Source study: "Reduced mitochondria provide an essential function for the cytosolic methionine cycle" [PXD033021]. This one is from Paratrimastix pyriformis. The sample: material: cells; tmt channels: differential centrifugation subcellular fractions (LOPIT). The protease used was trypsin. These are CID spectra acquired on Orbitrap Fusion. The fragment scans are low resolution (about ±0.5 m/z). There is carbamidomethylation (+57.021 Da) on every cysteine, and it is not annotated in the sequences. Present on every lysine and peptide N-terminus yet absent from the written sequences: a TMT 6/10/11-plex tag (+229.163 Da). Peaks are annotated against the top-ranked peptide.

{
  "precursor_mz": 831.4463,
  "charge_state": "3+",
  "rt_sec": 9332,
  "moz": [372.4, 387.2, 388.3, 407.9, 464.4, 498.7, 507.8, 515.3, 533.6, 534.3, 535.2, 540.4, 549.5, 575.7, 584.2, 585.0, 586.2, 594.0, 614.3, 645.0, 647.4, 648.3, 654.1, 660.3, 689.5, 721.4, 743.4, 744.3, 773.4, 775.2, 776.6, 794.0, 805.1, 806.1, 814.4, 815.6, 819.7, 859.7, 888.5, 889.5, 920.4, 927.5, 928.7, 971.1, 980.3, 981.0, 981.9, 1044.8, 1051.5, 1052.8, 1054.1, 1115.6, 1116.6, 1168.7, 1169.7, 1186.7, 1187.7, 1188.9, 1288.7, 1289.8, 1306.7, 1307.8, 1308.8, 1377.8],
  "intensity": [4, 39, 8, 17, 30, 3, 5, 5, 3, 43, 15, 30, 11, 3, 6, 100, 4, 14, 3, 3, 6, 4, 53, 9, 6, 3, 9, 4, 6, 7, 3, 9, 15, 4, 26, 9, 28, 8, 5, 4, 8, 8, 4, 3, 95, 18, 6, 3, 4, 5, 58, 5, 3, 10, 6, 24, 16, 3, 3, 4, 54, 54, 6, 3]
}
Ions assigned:
y3 +PDR 387.2
y4 +F 534.3
y5 +L 647.4
y7 +LQ 888.5
y8 +Y 1051.5
y11 +PGT 1306.7
y11^2+ 654.1
y12 +A 1377.8
y12^2+ 689.5
b3 +VAD 515.3
b4 +V 614.3
b5 +E 743.4
b6 +A 814.4
b6^2+ 407.9
b7 +L 927.5
b7^2+ 464.4
b9 +ST 1115.6
b10 +A 1186.7
b10^2+ 594.0
b13^2+ +PGT 721.4
b15^2+ +YL 859.7
b17^2+ +QL 980.3
b18^2+ +F 1054.1
y11-18 1288.7
b10-18 1168.7
b10-18^2+ 585.0
b14-18^2+ 794.0
b17-18^2+ 971.1
y4 13C 535.2
b5 13C 744.3
b6 13C 815.6
b7 13C 928.7
b9 13C 1116.6
b10-18 13C 1169.7
b10 13C 1187.7
y11 13C 1307.8
Rank 1: VADVEALSTAPGTYLQLFPDR (secure)
PTMs: only the fixed ones
Precursor error: +0.4 ppm
Backbone bonds with an ion: 13 of 20
Precursor neutral mass: 2491.317 Da